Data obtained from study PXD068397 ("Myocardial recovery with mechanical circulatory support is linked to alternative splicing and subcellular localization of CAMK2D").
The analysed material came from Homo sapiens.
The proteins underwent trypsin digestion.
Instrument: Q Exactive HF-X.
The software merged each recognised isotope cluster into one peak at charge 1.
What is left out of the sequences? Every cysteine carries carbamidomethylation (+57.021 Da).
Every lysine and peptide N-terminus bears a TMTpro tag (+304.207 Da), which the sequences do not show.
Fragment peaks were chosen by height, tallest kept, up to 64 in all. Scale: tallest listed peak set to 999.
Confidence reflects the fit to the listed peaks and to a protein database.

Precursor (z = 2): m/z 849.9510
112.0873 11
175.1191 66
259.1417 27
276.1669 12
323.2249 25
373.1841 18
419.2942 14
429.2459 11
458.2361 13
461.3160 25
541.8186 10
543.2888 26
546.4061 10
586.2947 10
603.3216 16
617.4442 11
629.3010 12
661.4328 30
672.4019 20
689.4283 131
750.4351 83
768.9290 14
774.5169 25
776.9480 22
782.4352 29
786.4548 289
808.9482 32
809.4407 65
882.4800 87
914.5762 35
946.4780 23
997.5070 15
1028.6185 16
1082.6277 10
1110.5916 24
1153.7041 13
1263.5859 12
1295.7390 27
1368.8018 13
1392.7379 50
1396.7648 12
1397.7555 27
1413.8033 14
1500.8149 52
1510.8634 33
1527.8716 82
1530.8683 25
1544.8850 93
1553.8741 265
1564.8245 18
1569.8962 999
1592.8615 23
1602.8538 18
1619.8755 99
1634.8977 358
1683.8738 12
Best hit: RLDLM[Oxidation]M[Oxidation]NVNTR
ID confidence: 90%
Precursor mass error: -0.2 ppm | Intensity explained: 11% | Bond coverage: 5 of 10 | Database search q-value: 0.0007 | Organism: Homo sapiens | Precursor neutral mass: 1697.887 Da
Peak identities: 112.09 R-17 immonium, 175.12 y1, 259.14 y2-17, 276.17 y2, 373.18 y3-17, 461.32 b1, 546.41 a2, 586.29 y5-17, 603.32 y5, 661.43 a3, 672.40 b3-17, 689.43 b3, 946.48 y8-64